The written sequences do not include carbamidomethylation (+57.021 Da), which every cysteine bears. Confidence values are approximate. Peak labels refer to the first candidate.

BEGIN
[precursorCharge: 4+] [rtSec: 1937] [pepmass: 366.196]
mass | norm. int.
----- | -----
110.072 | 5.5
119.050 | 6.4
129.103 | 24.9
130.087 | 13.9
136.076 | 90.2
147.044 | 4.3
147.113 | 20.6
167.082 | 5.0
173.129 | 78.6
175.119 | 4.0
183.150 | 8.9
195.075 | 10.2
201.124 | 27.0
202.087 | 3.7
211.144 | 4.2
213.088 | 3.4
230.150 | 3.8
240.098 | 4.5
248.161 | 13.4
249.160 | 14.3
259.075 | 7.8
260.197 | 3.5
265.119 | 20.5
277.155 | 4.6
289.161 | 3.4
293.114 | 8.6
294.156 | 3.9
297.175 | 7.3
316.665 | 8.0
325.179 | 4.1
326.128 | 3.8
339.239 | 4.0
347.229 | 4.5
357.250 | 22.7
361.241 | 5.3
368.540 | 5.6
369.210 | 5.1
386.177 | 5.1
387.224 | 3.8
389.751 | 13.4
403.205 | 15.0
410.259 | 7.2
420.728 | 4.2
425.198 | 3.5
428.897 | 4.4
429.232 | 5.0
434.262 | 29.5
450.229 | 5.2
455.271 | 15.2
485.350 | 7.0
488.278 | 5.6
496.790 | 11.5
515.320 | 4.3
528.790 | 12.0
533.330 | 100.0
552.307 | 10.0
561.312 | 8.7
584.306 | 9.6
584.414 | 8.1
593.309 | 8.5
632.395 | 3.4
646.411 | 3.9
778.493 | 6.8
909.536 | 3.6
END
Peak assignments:
Imm-H: 110.072
y1-H2O: 129.103
y1-NH3: 130.087
Imm-Y: 136.076
y1: 147.113
a2: 249.160
y2: 260.197
b2: 277.155
internal GHV: 294.156
internal MGH: 326.128
y3-H2O: 339.239
y3: 357.250
y6++: 361.241
y7++: 389.751
internal MGHV: 425.198
y11+++: 450.229
y8++: 455.271
y4: 485.350
y9-CH4SO++: 496.790
y9++: 528.790
y10-CH4SO++: 561.312
y10-H2O++: 584.306
y5: 584.414
y10++: 593.309
y7: 778.493
y8: 909.536
Peptide matches: {"IYEM[Oxidation]MGHVKPIK": "98%"}
Modified residues: oxidation on M4
Matched intensity: 42%
Bonds covered: 11 of 11
From protein: UDP-GalNAc:beta-1,3-N-acetylgalactosaminyltransferase 1 (B3GALNT1, O75752)
Protein positions: 253-264
Organism: Homo sapiens
Neutral mass: 1460.755 Da
Order not shown by the fragments: none

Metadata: The biological source of the sample is Homo sapiens. Protease: trypsin. Note that fragmentation was by HCD.